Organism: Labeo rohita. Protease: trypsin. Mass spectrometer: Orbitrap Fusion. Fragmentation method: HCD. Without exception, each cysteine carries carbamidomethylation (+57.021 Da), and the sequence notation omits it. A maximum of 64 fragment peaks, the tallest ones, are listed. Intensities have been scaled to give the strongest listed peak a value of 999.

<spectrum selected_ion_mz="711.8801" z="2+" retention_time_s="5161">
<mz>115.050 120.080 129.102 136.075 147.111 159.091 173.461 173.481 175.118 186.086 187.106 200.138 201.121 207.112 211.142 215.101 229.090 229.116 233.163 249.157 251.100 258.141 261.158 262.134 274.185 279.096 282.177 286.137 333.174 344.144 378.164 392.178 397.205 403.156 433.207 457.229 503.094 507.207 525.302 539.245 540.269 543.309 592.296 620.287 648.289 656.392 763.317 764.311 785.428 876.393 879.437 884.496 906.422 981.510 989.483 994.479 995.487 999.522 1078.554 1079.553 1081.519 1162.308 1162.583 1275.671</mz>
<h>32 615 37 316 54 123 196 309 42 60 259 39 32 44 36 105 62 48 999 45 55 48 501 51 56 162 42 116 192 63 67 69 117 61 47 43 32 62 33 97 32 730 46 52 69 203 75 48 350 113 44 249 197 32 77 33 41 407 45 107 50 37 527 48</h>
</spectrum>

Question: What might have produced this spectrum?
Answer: FLYDVELPIADK, firm, 99%

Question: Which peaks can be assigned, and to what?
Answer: 120.080 -> imm. F, 129.102 -> y1-H2O, 136.075 -> imm. Y, 147.111 -> y1, 201.121 -> int(VE-CO), 211.142 -> int(LP), 229.116 -> int(VE), 233.163 -> a2, 251.100 -> int(YD-CO), 261.158 -> b2, 262.134 -> y2, 279.096 -> int(YD), 282.177 -> int(PIA), 333.174 -> y3, 344.144 -> int(DVE), 378.164 -> int(YDV), 392.178 -> int(LYD), 397.205 -> int(PIAD), 507.207 -> int(YDVE), 525.302 -> y5-H2O, 539.245 -> b4, 543.309 -> y5, 656.392 -> y6, 785.428 -> y7, 884.496 -> y8, 981.510 -> y9-H2O, 999.522 -> y9, 1162.583 -> y10, 1275.671 -> y11
Probably co-isolated: DVAFLIDGSDDVR (2+), giving 175.118 -> y1, 215.101 -> b2, 274.185 -> y2, 286.137 -> b3, 433.207 -> b4, 648.289 -> y6, 763.317 -> y7, 876.393 -> y8, 989.483 -> y9